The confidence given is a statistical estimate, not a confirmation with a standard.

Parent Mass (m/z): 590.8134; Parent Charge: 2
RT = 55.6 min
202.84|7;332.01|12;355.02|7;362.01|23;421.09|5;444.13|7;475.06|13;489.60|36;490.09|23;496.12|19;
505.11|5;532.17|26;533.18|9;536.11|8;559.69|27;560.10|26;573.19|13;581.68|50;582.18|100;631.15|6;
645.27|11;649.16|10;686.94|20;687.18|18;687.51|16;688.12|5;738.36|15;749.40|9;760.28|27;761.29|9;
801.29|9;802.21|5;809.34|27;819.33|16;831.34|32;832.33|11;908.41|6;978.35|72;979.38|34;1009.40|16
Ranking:
  TTFADLGLSQK: 99%
Mods: none; Monoisotopic mass: 1179.6136 Da; Precursor mass error: -1.1 ppm; Intensity explained: 55%; Bonds covered: 7 of 10; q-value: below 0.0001; Neutral mass: 1179.612 Da; Residues whose order the peaks leave open: S9-K11
Fragment ions: b2 = 202.84 | b3-H2O = 332.01 | y3 = 362.01 | b4 = 421.09 | y4 = 475.06 | y9^2 = 489.60 | y5 = 532.17 | y5 M+1 = 533.18 | b5 = 536.11 | precursor-H2O^2 = 581.68 | b6-H2O = 631.15 | y6 = 645.27 | b6 = 649.16 | y7 = 760.28 | y7 M+1 = 761.29 | b8-H2O = 801.29 | b8-H2O M+1 = 802.21 | b8 = 819.33 | y8 = 831.34 | y8 M+1 = 832.33 | y9 = 978.35 | y9 M+1 = 979.38

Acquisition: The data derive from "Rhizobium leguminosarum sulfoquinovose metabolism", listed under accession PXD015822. The sample is from Rhizobium cf. leguminosarum. Experimental condition: material: whole cell lysate; treatment: sulfoquinovose. Enzyme used for proteolysis: trypsin. For these measurements the instrument was LTQ Orbitrap Elite and fragmentation was done by CID. The fragment scans are low resolution (about ±0.5 m/z).